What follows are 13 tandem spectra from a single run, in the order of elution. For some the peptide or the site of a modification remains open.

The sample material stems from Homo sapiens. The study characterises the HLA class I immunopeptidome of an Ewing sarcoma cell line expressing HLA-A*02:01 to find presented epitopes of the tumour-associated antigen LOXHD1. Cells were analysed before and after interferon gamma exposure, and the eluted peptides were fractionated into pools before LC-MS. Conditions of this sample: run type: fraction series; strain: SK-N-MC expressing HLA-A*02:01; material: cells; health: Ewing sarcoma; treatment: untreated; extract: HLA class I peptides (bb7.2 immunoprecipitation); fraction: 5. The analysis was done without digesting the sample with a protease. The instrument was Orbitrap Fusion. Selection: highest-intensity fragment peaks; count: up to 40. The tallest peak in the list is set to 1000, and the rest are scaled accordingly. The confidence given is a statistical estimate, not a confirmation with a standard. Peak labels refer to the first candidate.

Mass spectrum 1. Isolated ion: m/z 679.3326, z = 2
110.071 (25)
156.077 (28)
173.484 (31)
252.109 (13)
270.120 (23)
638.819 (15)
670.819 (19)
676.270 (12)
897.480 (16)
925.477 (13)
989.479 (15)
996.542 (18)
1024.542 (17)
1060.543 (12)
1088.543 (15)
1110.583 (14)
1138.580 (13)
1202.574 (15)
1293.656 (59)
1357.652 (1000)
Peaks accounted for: 110.07 is imm H; 156.08 is y(1); 252.11 is y(2)-H2O; 270.12 is y(2); 670.82 is precursor-NH3 2+; 676.27 is b(6); 925.48 is b(9)-CH4SO; 989.48 is b(9); 1024.54 is b(10)-CH4SO; 1060.54 is a(10); 1088.54 is b(10); 1138.58 is b(11)-CH4SO; 1202.57 is b(11); 1357.65 is precursor
Peptide: RM(+15.99)DAGEVTLVNH
Match probability: 90%
Monoisotopic mass: 1356.6456 Da; Precursor neutral mass: 1356.651 Da; Residues whose order the peaks leave open: R1-E6, V7-L9

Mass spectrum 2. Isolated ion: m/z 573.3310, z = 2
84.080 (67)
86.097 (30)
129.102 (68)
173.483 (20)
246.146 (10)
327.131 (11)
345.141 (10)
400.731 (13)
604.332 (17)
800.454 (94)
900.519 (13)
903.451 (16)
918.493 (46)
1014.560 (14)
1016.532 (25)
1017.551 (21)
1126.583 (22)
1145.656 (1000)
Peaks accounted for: 84.08 is imm K-NH3; 86.10 is imm L/I; 246.15 is y(2); 604.33 is y(6); 900.52 is b(9); 918.49 is y(9); 1014.56 is b(10); 1145.66 is precursor
Peptide: KVADKTGSINI
Match probability: 90%
Monoisotopic mass: 1144.6452 Da; Precursor neutral mass: 1144.647 Da; Residues whose order the peaks leave open: K1-V2, A3-K5, T6-I9

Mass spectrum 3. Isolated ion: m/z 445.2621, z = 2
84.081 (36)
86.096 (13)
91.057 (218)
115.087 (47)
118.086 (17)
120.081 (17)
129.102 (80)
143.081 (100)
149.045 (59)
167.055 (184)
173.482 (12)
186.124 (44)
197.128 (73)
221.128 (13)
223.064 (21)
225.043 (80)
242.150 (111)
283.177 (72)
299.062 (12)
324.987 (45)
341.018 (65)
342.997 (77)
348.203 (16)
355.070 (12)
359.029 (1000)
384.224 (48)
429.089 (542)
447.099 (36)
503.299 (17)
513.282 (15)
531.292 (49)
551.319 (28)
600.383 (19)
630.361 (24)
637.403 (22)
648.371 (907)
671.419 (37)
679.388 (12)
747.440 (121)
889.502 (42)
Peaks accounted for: 84.08 is imm K-NH3; 115.09 is a(2); 118.09 is y(1); 120.08 is imm F; 143.08 is b(2); 242.15 is b(3); 283.18 is int(PGK); 384.22 is int(PGKT); 531.29 is int(PGKTF); 551.32 is y(5); 630.36 is y(6)-H2O; 648.37 is y(6); 747.44 is y(7)
Peptide: AAVPGKTFV
Match probability: 99%
Monoisotopic mass: 888.5069 Da; Precursor neutral mass: 888.510 Da; Residues whose order the peaks leave open: G5-F8

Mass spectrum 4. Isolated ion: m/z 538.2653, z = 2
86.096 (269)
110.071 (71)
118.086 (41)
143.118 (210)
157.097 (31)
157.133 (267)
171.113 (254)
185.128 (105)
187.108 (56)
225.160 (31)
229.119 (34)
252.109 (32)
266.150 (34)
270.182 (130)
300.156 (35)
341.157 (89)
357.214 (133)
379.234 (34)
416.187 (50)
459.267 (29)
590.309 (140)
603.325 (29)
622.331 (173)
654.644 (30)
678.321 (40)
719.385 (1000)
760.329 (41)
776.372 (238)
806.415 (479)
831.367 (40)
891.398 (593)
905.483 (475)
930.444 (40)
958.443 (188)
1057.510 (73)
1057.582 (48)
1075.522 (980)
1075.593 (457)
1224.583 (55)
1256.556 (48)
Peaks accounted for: 86.10 is imm L/I; 118.09 is y(1); 157.13 is a(2); 171.11 is y(2)-H2O; 185.13 is b(2); 300.16 is b(3); 459.27 is y(4); 590.31 is y(5); 776.37 is y(7); 891.40 is y(8); 930.44 is a(9); 958.44 is b(9); 1075.52 is precursor
Peptide: ALDGEMRNAV
Match probability: 99%
Monoisotopic mass: 1074.5128 Da; Precursor neutral mass: 1074.516 Da; Residues whose order the peaks leave open: A1-L2, G4-E5, R7-A9

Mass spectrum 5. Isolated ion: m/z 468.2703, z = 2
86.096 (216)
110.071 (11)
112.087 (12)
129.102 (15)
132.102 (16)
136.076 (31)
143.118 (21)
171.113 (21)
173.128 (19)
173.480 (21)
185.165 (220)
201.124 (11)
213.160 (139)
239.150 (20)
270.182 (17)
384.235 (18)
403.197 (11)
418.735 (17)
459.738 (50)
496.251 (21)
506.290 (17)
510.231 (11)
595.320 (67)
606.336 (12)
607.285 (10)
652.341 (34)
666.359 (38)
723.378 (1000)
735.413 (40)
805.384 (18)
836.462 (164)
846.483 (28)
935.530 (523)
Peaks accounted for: 86.10 is imm L/I; 112.09 is imm R-NH3; 136.08 is imm Y; 143.12 is int(LG-CO); 171.11 is int(LG); 185.17 is a(2); 213.16 is b(2); 270.18 is b(3); 384.24 is int(GAVR); 418.74 is y(8) 2+; 496.25 is y(4); 595.32 is y(5); 666.36 is y(6); 723.38 is y(7); 836.46 is y(8); 846.48 is b(8); 935.53 is precursor
Peptide: VLGAVRSYA
Match probability: 98%
Monoisotopic mass: 934.5236 Da; Precursor neutral mass: 934.526 Da; Residues whose order the peaks leave open: R6-Y8

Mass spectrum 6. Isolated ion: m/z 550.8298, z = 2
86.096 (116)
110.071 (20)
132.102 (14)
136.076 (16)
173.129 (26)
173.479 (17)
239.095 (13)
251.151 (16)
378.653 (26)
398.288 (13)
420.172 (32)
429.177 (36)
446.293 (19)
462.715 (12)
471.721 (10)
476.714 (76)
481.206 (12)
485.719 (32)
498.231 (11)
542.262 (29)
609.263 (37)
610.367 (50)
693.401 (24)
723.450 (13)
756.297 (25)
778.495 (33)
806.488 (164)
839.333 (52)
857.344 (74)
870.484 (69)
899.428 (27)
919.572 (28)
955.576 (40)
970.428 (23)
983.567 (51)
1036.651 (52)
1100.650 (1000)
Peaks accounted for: 86.10 is imm L/I; 398.29 is b(3); 610.37 is b(5); 723.45 is b(6); 806.49 is b(7)-CH4SO; 870.48 is b(7); 919.57 is b(8)-CH4SO; 955.58 is a(8); 983.57 is b(8); 1100.65 is precursor
Peptide: RLKPDIM(+15.99)IV
Match probability: 90%
Monoisotopic mass: 1099.6424 Da; Precursor neutral mass: 1099.645 Da; Residues whose order the peaks leave open: R1-K3, P4-D5
Another precursor seems to contribute: HLDDQM(+15.99)TLL (2+), giving 132.10 is y(1); 251.15 is b(2); 481.21 is b(4); 609.26 is b(5); 756.30 is b(6); 857.34 is b(7); 970.43 is b(8)

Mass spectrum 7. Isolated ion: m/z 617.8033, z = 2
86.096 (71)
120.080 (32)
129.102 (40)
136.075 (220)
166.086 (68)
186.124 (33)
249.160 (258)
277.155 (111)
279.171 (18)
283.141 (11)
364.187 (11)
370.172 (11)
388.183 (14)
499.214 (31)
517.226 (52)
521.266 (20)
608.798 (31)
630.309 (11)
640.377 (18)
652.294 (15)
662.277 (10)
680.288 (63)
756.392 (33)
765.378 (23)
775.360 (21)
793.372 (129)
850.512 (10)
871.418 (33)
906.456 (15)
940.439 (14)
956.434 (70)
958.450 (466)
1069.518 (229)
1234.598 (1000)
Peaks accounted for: 86.10 is imm L/I; 120.08 is imm F; 136.08 is imm Y; 166.09 is y(1); 186.12 is int(GK); 249.16 is a(2); 277.16 is b(2); 279.17 is y(2); 364.19 is b(3); 388.18 is b(7)-H2O 2+; 608.80 is precursor-H2O 2+; 756.39 is y(6); 765.38 is a(7); 775.36 is b(7)-H2O; 793.37 is b(7); 871.42 is y(7); 940.44 is y(8)-H2O; 956.43 is b(8); 958.45 is y(8); 1069.52 is b(9); 1234.60 is precursor
Peptide: YISDGKEYLF
Match probability: 99%
Monoisotopic mass: 1233.5918 Da; Precursor neutral mass: 1233.592 Da; Residues whose order the peaks leave open: Y1-I2, G5-E7

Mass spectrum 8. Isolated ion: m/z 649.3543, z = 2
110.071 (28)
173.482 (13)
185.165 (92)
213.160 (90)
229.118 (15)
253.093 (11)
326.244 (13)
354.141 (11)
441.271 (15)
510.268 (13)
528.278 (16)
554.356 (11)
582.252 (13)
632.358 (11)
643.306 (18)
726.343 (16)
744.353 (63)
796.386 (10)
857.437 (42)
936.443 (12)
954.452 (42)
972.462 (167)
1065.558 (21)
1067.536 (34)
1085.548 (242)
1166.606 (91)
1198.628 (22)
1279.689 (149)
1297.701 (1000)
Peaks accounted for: 110.07 is imm H; 185.17 is a(2); 213.16 is b(2); 229.12 is int(ID); 253.09 is int(DH); 326.24 is b(3); 354.14 is int(TDH); 441.27 is b(4); 510.27 is y(5)-H2O; 528.28 is y(5); 554.36 is b(5); 643.31 is y(6); 726.34 is y(7)-H2O; 744.35 is y(7); 857.44 is y(8); 954.45 is y(9)-H2O; 972.46 is y(9); 1065.56 is b(10); 1067.54 is y(10)-H2O; 1085.55 is y(10); 1166.61 is b(11); 1198.63 is y(11); 1297.70 is precursor
Peptide: VLIDLTDHTGTL
Match probability: 99%
Monoisotopic mass: 1296.6925 Da; Precursor neutral mass: 1296.694 Da; Residues whose order the peaks leave open: H8-G10

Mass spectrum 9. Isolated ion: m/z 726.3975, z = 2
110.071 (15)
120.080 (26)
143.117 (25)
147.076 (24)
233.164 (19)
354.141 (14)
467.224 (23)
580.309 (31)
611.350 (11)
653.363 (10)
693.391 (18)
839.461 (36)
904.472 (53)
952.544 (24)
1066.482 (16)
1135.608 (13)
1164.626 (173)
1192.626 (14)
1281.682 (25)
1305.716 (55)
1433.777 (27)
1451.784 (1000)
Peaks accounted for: 110.07 is imm H; 143.12 is a(2); 147.08 is y(1); 611.35 is y(5); 653.36 is b(13) 2+; 839.46 is y(7); 952.54 is y(8); 1192.63 is b(12); 1281.68 is y(12); 1305.72 is b(13); 1451.78 is precursor
Peptide: GLGGSQLIDTHLLQ
Match probability: 90%
Monoisotopic mass: 1450.7780 Da; Precursor neutral mass: 1450.780 Da; Residues whose order the peaks leave open: G1-L2, G3-Q6, I8-D9, T10-L12

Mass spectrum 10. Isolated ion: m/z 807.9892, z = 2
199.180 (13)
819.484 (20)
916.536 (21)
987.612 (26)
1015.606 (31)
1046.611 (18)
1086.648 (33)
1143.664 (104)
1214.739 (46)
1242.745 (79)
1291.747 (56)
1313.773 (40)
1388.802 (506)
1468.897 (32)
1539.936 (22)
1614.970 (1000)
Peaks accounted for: 199.18 is a(2); 1291.75 is y(15); 1388.80 is y(16); 1468.90 is b(16); 1539.94 is b(17); 1614.97 is precursor
Peptide: LLPPAIRGPGLGVAGVAG
Match probability: 60%
Precursor neutral mass: 1613.964 Da

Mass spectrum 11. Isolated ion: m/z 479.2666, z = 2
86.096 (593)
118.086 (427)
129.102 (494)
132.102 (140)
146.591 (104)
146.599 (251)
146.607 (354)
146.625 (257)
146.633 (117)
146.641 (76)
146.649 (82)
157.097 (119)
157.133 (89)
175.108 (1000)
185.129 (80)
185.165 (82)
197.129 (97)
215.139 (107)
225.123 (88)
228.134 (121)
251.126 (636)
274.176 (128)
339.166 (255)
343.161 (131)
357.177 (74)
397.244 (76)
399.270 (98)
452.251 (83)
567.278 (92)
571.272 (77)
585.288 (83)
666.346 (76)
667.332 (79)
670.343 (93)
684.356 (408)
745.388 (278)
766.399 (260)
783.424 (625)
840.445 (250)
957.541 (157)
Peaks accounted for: 86.10 is imm L/I; 118.09 is y(1); 157.10 is y(2)-H2O; 175.11 is y(2); 215.14 is a(2); 225.12 is b(2)-H2O; 228.13 is int(LN); 274.18 is y(3); 339.17 is b(3)-H2O; 343.16 is int(NID); 357.18 is b(3); 452.25 is b(4)-H2O; 567.28 is b(5)-H2O; 585.29 is b(5); 666.35 is b(6)-H2O; 667.33 is b(6)-NH3; 684.36 is b(6); 766.40 is b(7)-NH3; 783.42 is b(7); 840.45 is b(8)
Peptide: ELNIDVVGV
Match probability: 99%
Monoisotopic mass: 956.5179 Da; Precursor neutral mass: 956.519 Da; Residues whose order the peaks leave open: E1-N3, I4-D5

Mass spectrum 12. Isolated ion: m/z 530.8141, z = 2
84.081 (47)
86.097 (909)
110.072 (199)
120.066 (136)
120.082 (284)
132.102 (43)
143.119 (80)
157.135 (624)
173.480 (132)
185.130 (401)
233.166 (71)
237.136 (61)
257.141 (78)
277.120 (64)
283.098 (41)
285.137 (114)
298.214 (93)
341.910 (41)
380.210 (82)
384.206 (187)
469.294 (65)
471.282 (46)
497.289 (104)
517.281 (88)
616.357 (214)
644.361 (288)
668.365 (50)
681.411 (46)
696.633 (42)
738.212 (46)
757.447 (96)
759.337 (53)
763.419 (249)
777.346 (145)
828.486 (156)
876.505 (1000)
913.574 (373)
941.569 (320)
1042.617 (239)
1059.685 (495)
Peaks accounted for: 86.10 is imm L/I; 110.07 is imm H; 120.07 is y(1); 120.08 is imm F; 157.14 is a(2); 185.13 is b(2); 237.14 is int(VH); 257.14 is int(HF-CO); 285.14 is int(HF); 298.21 is b(3); 384.21 is int(FVH); 497.29 is int(LFVH); 517.28 is y(4); 681.41 is b(6); 763.42 is y(6); 828.49 is b(7); 876.51 is y(7); 913.57 is a(8); 941.57 is b(8)
Peptide: AILFVHFLT
Match probability: 99%
Monoisotopic mass: 1059.6117 Da; Precursor neutral mass: 1059.614 Da; Residues whose order the peaks leave open: A1-I2, F4-V5

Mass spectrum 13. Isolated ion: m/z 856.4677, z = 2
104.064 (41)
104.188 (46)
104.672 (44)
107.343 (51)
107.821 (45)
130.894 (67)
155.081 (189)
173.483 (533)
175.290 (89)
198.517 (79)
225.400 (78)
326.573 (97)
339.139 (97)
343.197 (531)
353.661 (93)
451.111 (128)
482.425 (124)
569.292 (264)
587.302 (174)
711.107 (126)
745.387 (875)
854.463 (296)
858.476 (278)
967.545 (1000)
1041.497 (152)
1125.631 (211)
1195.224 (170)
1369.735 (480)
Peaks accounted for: 155.08 is int(PG); 343.20 is y(4); 569.29 is b(6)-H2O; 587.30 is b(6); 745.39 is y(8); 854.46 is b(9); 858.48 is y(9); 967.55 is b(10); 1125.63 is y(12); 1369.74 is b(14)
Peptide: TLATEAPGLIPGFTPGLG
Match probability: 60%
Precursor neutral mass: 1710.921 Da